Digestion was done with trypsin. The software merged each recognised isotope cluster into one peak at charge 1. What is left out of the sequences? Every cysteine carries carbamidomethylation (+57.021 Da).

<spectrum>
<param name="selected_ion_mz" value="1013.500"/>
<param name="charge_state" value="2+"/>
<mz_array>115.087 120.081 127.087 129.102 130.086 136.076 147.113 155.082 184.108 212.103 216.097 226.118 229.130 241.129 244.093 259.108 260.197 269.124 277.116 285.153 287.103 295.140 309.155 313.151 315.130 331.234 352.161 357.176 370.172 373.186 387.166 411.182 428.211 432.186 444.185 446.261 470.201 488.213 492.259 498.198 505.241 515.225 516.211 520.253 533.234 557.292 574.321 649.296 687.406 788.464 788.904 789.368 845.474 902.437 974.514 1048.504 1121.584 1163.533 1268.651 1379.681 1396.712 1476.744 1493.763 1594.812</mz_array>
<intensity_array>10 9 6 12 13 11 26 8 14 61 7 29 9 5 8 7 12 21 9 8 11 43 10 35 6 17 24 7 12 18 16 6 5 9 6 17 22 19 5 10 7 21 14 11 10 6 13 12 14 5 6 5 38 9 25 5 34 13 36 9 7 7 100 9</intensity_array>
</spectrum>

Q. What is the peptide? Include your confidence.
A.
  YGPNTPQFFEGTLQDAIK - almost certain

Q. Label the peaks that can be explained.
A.
m/z 120.081: F immonium
m/z 127.087: int(GP-CO)
m/z 129.102: y1-H2O
m/z 130.086: y1-NH3
m/z 136.076: Y immonium
m/z 147.113: y1
m/z 155.082: int(GP)
m/z 184.108: int(PN-CO)
m/z 212.103: int(PN)
m/z 216.097: int(NT)
m/z 226.118: int(PQ)
m/z 244.093: int(QD)
m/z 259.108: int(FE-H2O)
m/z 260.197: y2
m/z 269.124: int(GPN)
m/z 277.116: int(FE)
m/z 295.140: int(PNT-H2O)
m/z 313.151: int(PNT)
m/z 315.130: int(QDA)
m/z 331.234: y3
m/z 357.176: int(LQD)
m/z 370.172: int(GPNT)
m/z 373.186: int(PQF)
m/z 428.211: int(LQDA)
m/z 432.186: b4
m/z 446.261: y4
m/z 505.241: a5
m/z 515.225: b5-H2O
m/z 516.211: b5-NH3
m/z 520.253: int(PQFF)
m/z 533.234: b5
m/z 557.292: y5-NH3
m/z 574.321: y5
m/z 649.296: int(PQFFE)
m/z 687.406: y6
m/z 788.904: y14-H2O^2
m/z 845.474: y8
m/z 974.514: y9
m/z 1121.584: y10
m/z 1268.651: y11
m/z 1379.681: y12-NH3
m/z 1396.712: y12
m/z 1476.744: y13-NH3
m/z 1493.763: y13
m/z 1594.812: y14

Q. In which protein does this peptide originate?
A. FAS-associated factor 1 isoform X1 (LOC118265774, A0A9R0DPV7, Spodoptera frugiperda), residues 336 to 353 (not unique: other genes encoding it, 1).

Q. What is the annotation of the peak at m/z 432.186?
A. The peak at m/z 432.186 is assigned to b4, which represents the first 4 residues (YGPN), charge 1+.

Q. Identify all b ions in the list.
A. b4 and b5.

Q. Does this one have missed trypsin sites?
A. No.